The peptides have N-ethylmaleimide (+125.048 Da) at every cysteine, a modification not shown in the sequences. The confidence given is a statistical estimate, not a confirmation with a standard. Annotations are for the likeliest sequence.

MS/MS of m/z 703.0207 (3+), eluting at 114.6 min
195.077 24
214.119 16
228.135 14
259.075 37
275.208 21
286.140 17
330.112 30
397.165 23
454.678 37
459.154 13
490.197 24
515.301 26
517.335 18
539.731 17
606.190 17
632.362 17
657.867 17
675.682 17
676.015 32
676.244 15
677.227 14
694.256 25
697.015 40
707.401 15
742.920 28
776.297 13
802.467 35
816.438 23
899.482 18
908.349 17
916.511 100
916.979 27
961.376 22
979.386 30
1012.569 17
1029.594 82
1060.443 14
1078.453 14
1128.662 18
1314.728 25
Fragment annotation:
275.208: y2+ +KK
517.335: y4+ +IE
632.362: y5+ +D
802.467: y7+ +VA
916.511: y8+ +N
1029.594: y9+ +L
515.301: y9++
1128.662: y10+ +V
1314.728: y12+ +DA
657.867: y12++
707.401: y13++ +V
742.920: y14++ +A
816.438: y15++ +M[+15.9949]
694.256: b6+
908.349: b8+ +VD
979.386: b9+ +A
1078.453: b10+ +V
899.482: y8-NH3+
1012.569: y9-NH3+
259.075: b2-NH3+
330.112: b3-NH3+
459.154: b4-NH3+
606.190: b5-NH3+
676.244: b6-H2O+
677.227: b6-NH3+
776.297: b7-NH3+
961.376: b9-H2O+
1060.443: b10-H2O+
697.015: prec-H2O+++
214.119: internal NV
228.135: internal LN
286.140: internal AVD
Assignment: QM[+15.9949]AEM[+15.9949]AVDAVLNVADIEKK, probability 99%
Modified residues: oxidation on M2 and oxidation on M5
Intensity explained: 80%
Bond coverage: 12 of 18
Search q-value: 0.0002
Order taken from the database: Q1-E4, V13-A14, I16-E17

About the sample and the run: Species: Drosophila melanogaster. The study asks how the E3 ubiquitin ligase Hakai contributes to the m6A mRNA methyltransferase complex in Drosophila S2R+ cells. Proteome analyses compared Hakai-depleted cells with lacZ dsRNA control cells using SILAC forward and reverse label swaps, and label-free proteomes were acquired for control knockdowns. Conditions of this sample: strain: S2R+; material: cells; silac mix: Hakai knockdown (heavy) vs lacZ control knockdown (light), forward. Digestion enzyme: trypsin. Tandem mass spectra were obtained on Q Exactive Plus by means of HCD fragmentation.